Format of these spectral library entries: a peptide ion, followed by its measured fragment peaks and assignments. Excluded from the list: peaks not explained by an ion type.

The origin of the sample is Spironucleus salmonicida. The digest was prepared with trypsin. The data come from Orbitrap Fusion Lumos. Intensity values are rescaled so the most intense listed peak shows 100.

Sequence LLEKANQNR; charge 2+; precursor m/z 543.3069
421.218[63] y7-H2O^2+; 531.261[68] y4; 602.300[84] y5; 730.392[57] y6; 859.437[100] y7
Confidence: 99%

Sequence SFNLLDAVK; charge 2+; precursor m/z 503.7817
120.080[14] Imm-F; 129.101[2] y1-H2O; 147.112[5] y1; 200.138[7] int(NL-CO); 207.112[100] a2; 228.133[7] int(NL); 229.117[1] int(LD); 235.106[10] b2; 246.180[6] y2; 262.117[4] int(FN)
300.154[6] int(LDA); 317.216[10] y3; 321.153[1] a3; 341.216[2] int(NLL); 342.200[3] int(LLD); 349.148[6] b3; 399.221[2] int(LDAV); 413.237[4] int(LLDA); 432.242[14] y4; 456.242[4] int(NLLD)
545.326[25] y5; 658.409[17] y6; 755.425[12] y7-NH3; 772.451[49] y7
Confidence: 99%

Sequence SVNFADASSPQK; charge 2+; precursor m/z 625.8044
120.081[3] Imm-F; 129.102[3] y1-H2O; 159.112[55] a2; 187.107[17] b2; 198.123[4] int(PQ-CO); 226.118[7] int(PQ); 234.123[25] int(NF-CO); 258.144[4] y2-NH3; 262.117[13] int(NF); 301.149[24] b3
333.155[13] int(NFA); 372.223[43] y3; 448.219[7] b4; 459.255[18] y4; 546.286[8] y5; 617.323[21] y6; 732.349[69] y7; 803.386[100] y8; 950.455[33] y9; 1047.472[7] y10-NH3
1064.499[50] y10
Confidence: 99%

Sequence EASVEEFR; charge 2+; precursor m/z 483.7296
173.092[10] a2; 175.119[13] y1; 201.086[7] b2; 270.108[7] b3-H2O; 322.187[26] y2; 451.230[33] y3; 580.272[100] y4; 766.372[42] y6
Confidence: 99%